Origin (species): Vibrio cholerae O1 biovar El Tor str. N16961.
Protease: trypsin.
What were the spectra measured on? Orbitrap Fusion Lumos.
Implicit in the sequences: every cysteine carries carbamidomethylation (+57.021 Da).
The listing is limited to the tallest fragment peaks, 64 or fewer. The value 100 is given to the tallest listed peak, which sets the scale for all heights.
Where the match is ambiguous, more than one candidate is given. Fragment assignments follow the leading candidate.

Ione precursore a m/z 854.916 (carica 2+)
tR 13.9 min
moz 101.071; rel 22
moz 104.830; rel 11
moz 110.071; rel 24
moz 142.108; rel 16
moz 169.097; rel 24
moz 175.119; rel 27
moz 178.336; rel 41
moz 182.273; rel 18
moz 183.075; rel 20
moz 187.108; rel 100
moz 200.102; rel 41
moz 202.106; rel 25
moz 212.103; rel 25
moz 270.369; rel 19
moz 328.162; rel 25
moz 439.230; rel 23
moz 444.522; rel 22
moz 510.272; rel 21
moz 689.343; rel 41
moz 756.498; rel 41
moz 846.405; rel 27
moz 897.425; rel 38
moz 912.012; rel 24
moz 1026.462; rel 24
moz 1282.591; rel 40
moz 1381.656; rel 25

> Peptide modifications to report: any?
No modifications to list.

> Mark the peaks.
175.119 y1 +R | 689.343 y5 | 897.425 y7 +HA | 1026.462 y8 +E | 1282.591 y10 +QQ | 1381.656 y11 +V | 200.102 b2 +AQ | 328.162 b3 +Q | 183.075 b2-NH3 | 846.405 precursor-NH3(2+) | 101.071 Imm-Q | 110.071 Imm-H

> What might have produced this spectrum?
1. AQQVQQEHAAWQER	90%

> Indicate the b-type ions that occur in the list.
b2 and b3.

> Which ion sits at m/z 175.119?
m/z 175.119, ion y1, the last residue (R), charge 1+.